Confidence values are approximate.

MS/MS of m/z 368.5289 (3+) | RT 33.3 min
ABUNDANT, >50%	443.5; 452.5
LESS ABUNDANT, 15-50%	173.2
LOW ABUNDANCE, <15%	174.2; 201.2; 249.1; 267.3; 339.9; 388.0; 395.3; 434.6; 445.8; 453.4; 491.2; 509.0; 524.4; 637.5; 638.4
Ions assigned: y3 +TFK 395.3 | y4 +E 524.4 | y5 +L 637.5 | y6++ +H 388.0 | y7++ +E 452.5 | y8++ +L 509.0 | b2 +SL 201.2 | y7-H2O++ 443.5 | a2 173.2
Putative peptide: SLEHLETFK
Assignment confidence: 99%
Formula: C50H78N12O16; Precursor error: -0.9 ppm; Intensity explained: 90%; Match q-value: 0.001; Measured neutral mass: 1102.565 Da; Order not shown by the fragments: T7-K9

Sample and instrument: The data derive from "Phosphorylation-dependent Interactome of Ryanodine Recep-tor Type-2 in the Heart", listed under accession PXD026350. The sample material stems from Mus musculus. Recorded for this sample: material: heart ventricle lysate; treatment: IgG isotype control antibody. Protease: trypsin. The peptide ions were fragmented by CID; the mass spectrometer was LTQ Orbitrap Discovery. Fragment masses are of low resolution, good to about 0.5 m/z.